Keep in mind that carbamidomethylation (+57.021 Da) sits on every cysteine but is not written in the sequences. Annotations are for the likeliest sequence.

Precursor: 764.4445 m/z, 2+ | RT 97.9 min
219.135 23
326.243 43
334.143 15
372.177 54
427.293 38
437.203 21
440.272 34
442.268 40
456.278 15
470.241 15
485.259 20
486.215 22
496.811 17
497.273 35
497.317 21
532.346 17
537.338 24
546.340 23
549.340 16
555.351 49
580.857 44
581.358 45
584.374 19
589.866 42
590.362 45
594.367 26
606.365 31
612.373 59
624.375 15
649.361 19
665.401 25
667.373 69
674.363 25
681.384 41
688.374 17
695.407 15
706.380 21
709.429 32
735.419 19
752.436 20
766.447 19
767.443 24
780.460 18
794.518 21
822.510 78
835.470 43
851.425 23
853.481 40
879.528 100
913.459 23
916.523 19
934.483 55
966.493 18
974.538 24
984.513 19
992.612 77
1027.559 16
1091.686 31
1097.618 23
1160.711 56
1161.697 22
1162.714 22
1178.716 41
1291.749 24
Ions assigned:
437.20,y4
649.36,y6
706.38,y7
916.52,y9
326.24,b3
427.29,b4
555.35,b6
612.37,b7
709.43,b8
822.51,b9
879.53,b10
992.61,b11
1091.69,b12
1178.72,b13
688.37,y7-H2O
537.34,b6-H2O
594.37,b7-H2O
1160.71,b13-H2O
584.37,a7
794.52,a9
334.14,internal VSM(+15.99)
Best candidate: VLITGAGPIGLVSM(+15.99)LA (very strong)
PTMs: oxidation on M14
Elemental formula: C69H122N16O20S
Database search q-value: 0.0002
Neutral mass: 1526.874 Da
Cleavage: one end was not made by the enzyme
Order not fixed by the main ion series: V1-I3, G5-A6, M14-A16

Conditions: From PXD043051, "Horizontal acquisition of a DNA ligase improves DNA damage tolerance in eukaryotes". This one is from Adineta vaga. Conditions of this sample: material: whole animal soluble protein extract. Proteins were subjected to digestion with trypsin. Run on timsTOF Pro.